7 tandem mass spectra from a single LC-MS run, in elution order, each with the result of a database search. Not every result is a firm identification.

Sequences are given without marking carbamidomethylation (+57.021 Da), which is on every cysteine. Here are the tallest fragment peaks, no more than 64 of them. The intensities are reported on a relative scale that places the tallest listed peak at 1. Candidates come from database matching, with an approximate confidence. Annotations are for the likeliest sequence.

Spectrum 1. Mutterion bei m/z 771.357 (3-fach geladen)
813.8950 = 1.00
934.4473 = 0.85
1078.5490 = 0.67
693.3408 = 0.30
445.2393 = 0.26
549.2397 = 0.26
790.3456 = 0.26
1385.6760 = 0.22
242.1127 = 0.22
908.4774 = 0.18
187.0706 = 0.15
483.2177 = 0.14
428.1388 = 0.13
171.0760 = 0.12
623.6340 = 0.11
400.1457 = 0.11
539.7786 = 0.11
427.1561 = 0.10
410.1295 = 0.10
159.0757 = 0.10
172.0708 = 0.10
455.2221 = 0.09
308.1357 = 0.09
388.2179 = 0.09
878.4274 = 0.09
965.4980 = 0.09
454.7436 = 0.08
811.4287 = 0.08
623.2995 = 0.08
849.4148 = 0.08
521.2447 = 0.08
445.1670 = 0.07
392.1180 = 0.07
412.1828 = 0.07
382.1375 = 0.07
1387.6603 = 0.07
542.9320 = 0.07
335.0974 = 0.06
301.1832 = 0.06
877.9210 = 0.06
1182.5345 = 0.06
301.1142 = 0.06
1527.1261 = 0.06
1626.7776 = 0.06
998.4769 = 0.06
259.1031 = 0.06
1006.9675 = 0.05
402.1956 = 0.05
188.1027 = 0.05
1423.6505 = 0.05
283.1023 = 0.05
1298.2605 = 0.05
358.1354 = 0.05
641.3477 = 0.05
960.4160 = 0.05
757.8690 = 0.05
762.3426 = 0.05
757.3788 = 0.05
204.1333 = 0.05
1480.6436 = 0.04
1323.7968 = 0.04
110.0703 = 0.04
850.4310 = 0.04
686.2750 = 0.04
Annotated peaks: y2 204.1333, y4 388.2179, y5 445.2393, y9 811.4287, y10 908.4774, y10^2 454.7436, y11 965.4980, y12 1078.5490, y12^2 539.7786, y15 1385.6760, y15^2 693.3408, y17^2 757.3788, y18 1626.7776, y18^2 813.8950, y19^2 849.4148, y20^2 877.9210, y21^2 934.4473, b2 187.0706, b3 301.1142, b4 358.1354, b5 445.1670, b8 686.2750, b3-H2O 283.1023, b5-H2O 427.1561, b5-NH3 428.1388, a2 159.0757, internal P[Oxidation]G 171.0760, internal NG 172.0708, internal P[Oxidation]GA 242.1127, internal NGS 259.1031, internal P[Oxidation]GH 308.1357, internal P[Oxidation]GAP[Oxidation]G 412.1828, internal P[Oxidation]GAP[Oxidation]GA 483.2177, internal P[Oxidation]GAP[Oxidation]GH 549.2397, Imm-H 110.0703, y20^2+i 878.4274
Plausible peptides: {"GENGSP[Oxidation]GAP[Oxidation]GAP[Oxidation]GHP[Oxidation]GPP[Oxidation]GPVGP[Oxidation]AGK": "medium, 75%"}
Neutral mass: 2311.049 Da

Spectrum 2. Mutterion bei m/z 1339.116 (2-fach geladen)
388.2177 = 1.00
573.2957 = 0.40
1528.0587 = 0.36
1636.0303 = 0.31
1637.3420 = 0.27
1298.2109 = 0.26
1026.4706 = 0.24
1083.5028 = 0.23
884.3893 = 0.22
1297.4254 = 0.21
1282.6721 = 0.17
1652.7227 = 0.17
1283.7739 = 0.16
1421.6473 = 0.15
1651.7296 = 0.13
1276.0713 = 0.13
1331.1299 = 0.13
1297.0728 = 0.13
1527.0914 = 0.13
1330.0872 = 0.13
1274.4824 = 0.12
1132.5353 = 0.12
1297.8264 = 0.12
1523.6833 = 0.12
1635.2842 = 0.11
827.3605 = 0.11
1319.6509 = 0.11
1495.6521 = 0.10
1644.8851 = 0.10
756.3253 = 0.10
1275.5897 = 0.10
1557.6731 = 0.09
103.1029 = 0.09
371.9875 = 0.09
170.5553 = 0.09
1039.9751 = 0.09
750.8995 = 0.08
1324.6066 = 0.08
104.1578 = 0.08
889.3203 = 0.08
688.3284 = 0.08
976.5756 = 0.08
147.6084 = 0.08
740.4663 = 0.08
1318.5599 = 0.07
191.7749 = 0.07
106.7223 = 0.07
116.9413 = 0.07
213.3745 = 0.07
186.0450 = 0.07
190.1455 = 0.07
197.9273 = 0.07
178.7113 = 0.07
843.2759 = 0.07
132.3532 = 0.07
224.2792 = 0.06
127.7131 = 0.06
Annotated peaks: y4 388.2177, y6 573.2957, y7 688.3284, y12 1083.5028, y25^2 1132.5353, b8 756.3253, b9 827.3605, b10 884.3893, b17 1523.6833, b19 1651.7296, b19+i 1652.7227
Plausible peptides: {"GAP[Oxidation]GDRGEAGPP[Oxidation]GPAGFAGPP[Oxidation]GADGQP[Oxidation]GAK": "very low, 35%"}
Neutral mass: 2676.217 Da

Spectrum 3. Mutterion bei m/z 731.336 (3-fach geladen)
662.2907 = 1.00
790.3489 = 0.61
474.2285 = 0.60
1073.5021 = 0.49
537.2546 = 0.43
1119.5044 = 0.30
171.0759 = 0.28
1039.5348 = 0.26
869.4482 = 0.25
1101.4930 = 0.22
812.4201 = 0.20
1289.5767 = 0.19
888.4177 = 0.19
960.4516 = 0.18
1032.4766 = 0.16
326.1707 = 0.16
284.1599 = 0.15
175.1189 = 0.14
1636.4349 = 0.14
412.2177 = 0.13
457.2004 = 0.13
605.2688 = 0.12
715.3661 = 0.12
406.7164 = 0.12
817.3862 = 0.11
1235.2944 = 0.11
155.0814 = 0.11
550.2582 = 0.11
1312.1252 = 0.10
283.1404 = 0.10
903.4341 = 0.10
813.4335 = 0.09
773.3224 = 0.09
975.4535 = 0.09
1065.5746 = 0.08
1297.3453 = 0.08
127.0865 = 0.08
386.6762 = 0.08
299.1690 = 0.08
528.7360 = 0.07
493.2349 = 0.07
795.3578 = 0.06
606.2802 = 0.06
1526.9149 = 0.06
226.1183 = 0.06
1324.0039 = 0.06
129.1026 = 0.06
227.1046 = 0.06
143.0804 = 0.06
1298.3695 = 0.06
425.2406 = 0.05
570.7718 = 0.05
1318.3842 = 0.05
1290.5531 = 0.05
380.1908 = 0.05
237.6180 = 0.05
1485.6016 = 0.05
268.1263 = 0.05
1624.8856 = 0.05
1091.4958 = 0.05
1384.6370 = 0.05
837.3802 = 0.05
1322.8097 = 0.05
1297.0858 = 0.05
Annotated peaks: y1 175.1189, y4 474.2285, y4^2 237.6180, y5 605.2688, y6 662.2907, y7 790.3489, y8 903.4341, y9 960.4516, y10 1073.5021, y10^2 537.2546, b2 155.0814, b3 226.1183, b4 283.1404, b5 380.1908, b6 493.2349, b7 550.2582, b10 817.3862, b11 888.4177, b12 975.4535, b13 1032.4766, b14 1119.5044, b16 1289.5767, y4-NH3 457.2004, y7-NH3 773.3224, y7-H2O^2 386.6762, y10-NH3^2 528.7360, b14-H2O 1101.4930, b17-H2O 1384.6370, a2 127.0865, internal P[Oxidation]G-CO 143.0804, internal P[Oxidation]G 171.0759, internal GPP[Oxidation] 268.1263, internal P[Oxidation]GL 284.1599, internal GLQ 299.1690, internal P[Oxidation]GLQ 412.2177
Plausible peptides: {"GPAGPP[Oxidation]GPP[Oxidation]GASGSP[Oxidation]GLQGMP[Oxidation]GER": "medium, 70%"}
Neutral mass: 2190.986 Da

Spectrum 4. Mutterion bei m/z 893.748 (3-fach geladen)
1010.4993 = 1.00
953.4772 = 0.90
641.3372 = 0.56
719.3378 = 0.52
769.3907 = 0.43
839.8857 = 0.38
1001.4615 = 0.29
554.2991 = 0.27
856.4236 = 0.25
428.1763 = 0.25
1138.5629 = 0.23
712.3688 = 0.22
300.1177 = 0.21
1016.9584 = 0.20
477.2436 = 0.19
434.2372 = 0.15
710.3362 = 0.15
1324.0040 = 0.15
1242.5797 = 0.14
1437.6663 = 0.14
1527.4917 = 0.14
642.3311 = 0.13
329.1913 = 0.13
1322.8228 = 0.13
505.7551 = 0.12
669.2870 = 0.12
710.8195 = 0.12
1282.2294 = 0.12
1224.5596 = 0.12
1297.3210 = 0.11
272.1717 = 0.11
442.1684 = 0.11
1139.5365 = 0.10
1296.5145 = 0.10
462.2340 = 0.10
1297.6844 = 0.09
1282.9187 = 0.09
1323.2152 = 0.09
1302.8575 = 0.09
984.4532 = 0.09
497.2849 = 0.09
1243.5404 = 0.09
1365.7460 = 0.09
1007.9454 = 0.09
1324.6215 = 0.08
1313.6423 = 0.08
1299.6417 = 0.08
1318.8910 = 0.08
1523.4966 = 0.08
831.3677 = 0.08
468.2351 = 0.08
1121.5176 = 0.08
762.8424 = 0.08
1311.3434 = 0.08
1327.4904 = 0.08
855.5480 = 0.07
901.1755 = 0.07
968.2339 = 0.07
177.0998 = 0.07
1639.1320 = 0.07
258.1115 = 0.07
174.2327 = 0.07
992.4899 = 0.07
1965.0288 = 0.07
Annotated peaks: y2 272.1717, y3 329.1913, y5 497.2849, y6 554.2991, y7 641.3372, y8 712.3688, y9 769.3907, y10 856.4236, y11 953.4772, y11^2 477.2436, y12 1010.4993, y12^2 505.7551, y13 1138.5629, y15 1324.6215, y16 1437.6663, y16^2 719.3378, y17^2 762.8424, y19^2 839.8857, y23^2 1016.9584, b5 462.2340, b11 1001.4615, b14 1242.5797, y11-H2O^2 468.2351, y12-H2O 992.4899, y13-NH3 1121.5176, y16-H2O^2 710.3362, y16-NH3^2 710.8195, y19-NH3^2 831.3677, y23-H2O^2 1007.9454, b11-NH3 984.4532, b14-H2O 1224.5596, a2 177.0998, a5 434.2372, internal P[Oxidation]GE 300.1177, internal P[Oxidation]GEQ 428.1763
Plausible peptides: {"GFSGLQGPP[Oxidation]GSPGSP[Oxidation]GEQGPSGASGPAGPR": "medium, 70%"}
Neutral mass: 2678.222 Da

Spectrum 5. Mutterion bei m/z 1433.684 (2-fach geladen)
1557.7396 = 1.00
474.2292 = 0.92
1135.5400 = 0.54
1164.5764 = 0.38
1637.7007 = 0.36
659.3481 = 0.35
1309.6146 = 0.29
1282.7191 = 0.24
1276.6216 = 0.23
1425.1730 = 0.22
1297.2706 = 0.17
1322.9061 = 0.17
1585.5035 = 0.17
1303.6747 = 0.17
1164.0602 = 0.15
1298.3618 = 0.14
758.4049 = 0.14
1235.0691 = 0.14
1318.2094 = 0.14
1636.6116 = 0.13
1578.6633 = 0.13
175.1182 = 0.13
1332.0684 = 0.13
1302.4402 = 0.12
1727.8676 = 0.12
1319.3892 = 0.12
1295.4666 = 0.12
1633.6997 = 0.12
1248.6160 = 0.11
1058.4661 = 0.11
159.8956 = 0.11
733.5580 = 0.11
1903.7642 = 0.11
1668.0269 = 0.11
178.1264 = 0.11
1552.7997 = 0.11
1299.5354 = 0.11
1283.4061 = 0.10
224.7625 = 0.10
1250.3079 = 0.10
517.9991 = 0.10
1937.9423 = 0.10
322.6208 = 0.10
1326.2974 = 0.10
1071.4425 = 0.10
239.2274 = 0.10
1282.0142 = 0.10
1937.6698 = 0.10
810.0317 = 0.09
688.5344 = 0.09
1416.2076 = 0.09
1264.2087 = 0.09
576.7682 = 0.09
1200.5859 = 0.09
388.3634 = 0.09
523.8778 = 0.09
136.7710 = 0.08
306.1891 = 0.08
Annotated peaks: y1 175.1182, y4 474.2292, y6 659.3481, y7 758.4049, y16 1557.7396, y18 1727.8676, y23^2 1135.5400, y24^2 1164.0602, y27^2 1276.6216, b14 1309.6146, p-NH3^2 1425.1730
Plausible peptides: {"GEQGPAGPP[Oxidation]GFQGLP[Oxidation]GPSGTTGEVGKP[Oxidation]GER": "very low, 35%"}
Neutral mass: 2865.353 Da

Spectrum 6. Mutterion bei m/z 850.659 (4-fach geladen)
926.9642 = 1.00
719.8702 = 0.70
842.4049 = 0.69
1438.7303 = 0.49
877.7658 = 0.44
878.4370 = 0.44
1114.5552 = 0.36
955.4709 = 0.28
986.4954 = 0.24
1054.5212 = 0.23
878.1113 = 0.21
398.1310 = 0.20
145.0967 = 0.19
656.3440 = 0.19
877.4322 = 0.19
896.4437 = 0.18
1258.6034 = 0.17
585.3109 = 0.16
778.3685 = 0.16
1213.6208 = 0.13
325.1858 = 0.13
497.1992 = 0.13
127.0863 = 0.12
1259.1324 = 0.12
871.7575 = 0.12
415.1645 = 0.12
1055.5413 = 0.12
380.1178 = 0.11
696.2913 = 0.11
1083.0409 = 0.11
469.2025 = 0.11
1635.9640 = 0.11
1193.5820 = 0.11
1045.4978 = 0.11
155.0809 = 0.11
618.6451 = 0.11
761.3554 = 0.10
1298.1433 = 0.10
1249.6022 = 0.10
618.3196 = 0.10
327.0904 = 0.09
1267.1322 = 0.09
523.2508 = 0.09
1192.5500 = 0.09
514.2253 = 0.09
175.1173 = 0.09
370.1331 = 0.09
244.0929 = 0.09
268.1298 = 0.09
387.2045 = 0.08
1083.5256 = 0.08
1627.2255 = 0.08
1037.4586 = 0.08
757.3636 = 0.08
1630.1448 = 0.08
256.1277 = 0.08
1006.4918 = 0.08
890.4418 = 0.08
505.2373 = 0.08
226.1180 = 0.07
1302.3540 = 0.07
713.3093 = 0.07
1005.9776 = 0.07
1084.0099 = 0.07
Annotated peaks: none made
Plausible peptides: unidentified
Neutral mass: 3398.607 Da

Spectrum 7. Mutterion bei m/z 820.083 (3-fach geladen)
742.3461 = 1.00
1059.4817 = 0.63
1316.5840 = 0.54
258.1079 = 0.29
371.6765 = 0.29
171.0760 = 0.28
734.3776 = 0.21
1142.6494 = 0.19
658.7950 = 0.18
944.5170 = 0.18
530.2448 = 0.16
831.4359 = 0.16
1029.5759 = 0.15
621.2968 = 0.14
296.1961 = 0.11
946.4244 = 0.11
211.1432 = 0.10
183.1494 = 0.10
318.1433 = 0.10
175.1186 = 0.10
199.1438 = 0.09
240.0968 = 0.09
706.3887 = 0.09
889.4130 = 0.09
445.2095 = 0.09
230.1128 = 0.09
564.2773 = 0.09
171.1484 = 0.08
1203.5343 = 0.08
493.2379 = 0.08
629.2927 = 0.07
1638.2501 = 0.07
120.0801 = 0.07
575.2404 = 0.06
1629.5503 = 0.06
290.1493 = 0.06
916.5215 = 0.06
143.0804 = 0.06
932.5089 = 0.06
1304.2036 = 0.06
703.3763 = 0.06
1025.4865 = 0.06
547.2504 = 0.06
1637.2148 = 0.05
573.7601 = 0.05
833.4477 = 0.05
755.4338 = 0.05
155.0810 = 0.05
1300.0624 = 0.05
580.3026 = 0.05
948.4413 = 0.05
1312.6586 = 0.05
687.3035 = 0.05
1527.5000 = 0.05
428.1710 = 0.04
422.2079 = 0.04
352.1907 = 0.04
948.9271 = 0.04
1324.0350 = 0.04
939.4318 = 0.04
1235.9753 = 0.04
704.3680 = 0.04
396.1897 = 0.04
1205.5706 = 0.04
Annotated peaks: y1 175.1186, y6 629.2927, y7 742.3461, y7^2 371.6765, y8 889.4130, y8^2 445.2095, y10 1059.4817, y10^2 530.2448, y11^2 573.7601, y12 1203.5343, y13 1316.5840, y13^2 658.7950, y20^2 948.4413, y22^2 1025.4865, b2 199.1438, b3 296.1961, b12 1029.5759, b13 1142.6494, y20-H2O^2 939.4318, a2 171.1484, internal AA 143.0804, internal PG 155.0810, internal P[Oxidation]G 171.0760, internal PL-CO 183.1494, internal PL 211.1432, internal P[Oxidation]GS-H2O 240.0968, internal P[Oxidation]GS 258.1079, internal P[Oxidation]GF 318.1433, internal P[Oxidation]GPQ 396.1897, internal PGPP[Oxidation]GA 493.2379, internal P[Oxidation]GSP[Oxidation]GF 575.2404, Imm-F 120.0801
Plausible peptides: {"VVPLPGPP[Oxidation]GAAGLP[Oxidation]GSP[Oxidation]GFP[Oxidation]GPQGDR": "low, 60%", "VVPLP[Oxidation]GPPGAAGLP[Oxidation]GSP[Oxidation]GFP[Oxidation]GPQGDR": "very low, 10%"}
Neutral mass: 2457.227 Da

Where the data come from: Digestion enzyme: trypsin. Instrument | LTQ Orbitrap Velos.